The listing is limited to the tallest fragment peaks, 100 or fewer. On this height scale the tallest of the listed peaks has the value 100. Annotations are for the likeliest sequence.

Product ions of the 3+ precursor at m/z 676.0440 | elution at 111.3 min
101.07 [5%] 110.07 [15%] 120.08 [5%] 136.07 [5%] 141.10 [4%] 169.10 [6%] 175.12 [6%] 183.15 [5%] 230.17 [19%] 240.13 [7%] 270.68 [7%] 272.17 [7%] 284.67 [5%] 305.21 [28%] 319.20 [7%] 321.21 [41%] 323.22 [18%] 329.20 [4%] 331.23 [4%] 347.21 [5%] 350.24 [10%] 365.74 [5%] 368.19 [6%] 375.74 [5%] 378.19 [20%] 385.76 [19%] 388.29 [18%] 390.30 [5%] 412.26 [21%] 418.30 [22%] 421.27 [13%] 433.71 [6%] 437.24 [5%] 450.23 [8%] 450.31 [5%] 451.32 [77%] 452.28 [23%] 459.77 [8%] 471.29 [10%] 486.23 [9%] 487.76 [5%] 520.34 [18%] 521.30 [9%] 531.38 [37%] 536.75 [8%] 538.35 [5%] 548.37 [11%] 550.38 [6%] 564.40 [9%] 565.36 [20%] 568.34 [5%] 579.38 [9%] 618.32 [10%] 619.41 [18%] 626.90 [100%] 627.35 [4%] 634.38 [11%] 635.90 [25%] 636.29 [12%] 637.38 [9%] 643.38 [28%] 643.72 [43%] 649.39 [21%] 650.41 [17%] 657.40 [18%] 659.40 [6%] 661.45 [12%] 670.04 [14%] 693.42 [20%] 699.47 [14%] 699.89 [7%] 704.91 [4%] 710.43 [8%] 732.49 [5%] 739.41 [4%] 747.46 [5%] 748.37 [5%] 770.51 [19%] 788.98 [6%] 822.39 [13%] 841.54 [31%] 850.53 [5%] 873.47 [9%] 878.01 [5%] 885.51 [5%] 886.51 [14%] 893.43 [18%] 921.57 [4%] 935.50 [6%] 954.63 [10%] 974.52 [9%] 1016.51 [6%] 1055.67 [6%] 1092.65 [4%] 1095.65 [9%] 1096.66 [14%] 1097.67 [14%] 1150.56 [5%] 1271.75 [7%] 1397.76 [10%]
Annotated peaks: immonium H at 110.07, int PAA at 240.13, whole tag at 305.21, y3-H3PO4 2+ at 329.20, y3 2+ at 378.19, a1 at 390.30, b1 at 418.30, y4-H2O 2+ at 433.71, y5-H3PO4 2+ at 437.24, y1 at 451.32, y5 2+ at 486.23, y6-H3PO4 2+ at 487.76, y2-H3PO4 at 520.34, b2 at 531.38, y6 2+ at 536.75, y2 at 618.32, parent-H3PO4 3+ at 643.38, y3-H3PO4 at 657.40, parent-H2O 3+ at 670.04, b4 at 699.47, b11 2+ at 704.91, b12-H3PO4 2+ at 739.41, y11 2+ at 748.37, b5 at 770.51, b6 at 841.54, y5-H3PO4 at 873.47, b7 at 954.63, y6-H3PO4 at 974.52, b8 at 1055.67, b10 at 1271.75, y11-H3PO4 at 1397.76
Top candidate: [TMTpro]-LLPAAALTSEHS[Phospho]K[TMTpro] (firm, 99%)
Molecular formula: C75[13C]14H151N18[15N]4O28P; Theoretical neutral mass: 2025.1157 Da; Bonds covered: 10 of 12; Order not shown by the fragments: P3-A4, S9-E10

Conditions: Recorded for this sample: fraction: 7. Digestion of the proteins employed trypsin. MS2 fragmentation method: HCD.